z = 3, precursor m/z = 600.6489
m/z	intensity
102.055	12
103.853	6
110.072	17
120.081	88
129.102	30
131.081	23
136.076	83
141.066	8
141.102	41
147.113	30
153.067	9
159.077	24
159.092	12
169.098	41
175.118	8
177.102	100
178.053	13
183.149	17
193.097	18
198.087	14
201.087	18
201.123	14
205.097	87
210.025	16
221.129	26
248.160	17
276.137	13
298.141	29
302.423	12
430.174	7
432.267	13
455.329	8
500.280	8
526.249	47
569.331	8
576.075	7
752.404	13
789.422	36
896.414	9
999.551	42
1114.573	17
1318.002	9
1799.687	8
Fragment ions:
102.055,imm. E
110.072,imm. H
120.081,imm. F
129.102,y1-18
136.076,imm. Y
141.102,internal AP-28
147.113,y1
169.098,internal AP
177.102,a2
201.087,internal AE
205.097,b2
248.160,y2
276.137,b3
298.141,internal PAE
500.280,y9(2+)
526.249,internal PAELD
569.331,y5
789.422,y7
999.551,y9
1114.573,y10
Match: GFAPAELDPIGYHAITK, probability 99%
Elemental formula: C84H126N20O24
Calculated monoisotopic mass: 1798.9254 Da
Intensity explained: 72%
Measured neutral mass: 1798.925 Da
Order not shown by the fragments: G1-F2, P4-L7, P9-I10, G11-Y12, H13-I15

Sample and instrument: The sample was digested using trypsin. The instrument in this experiment was Orbitrap Fusion. Processing: isotope clusters collapsed and converted to charge 1; other peaks left as measured.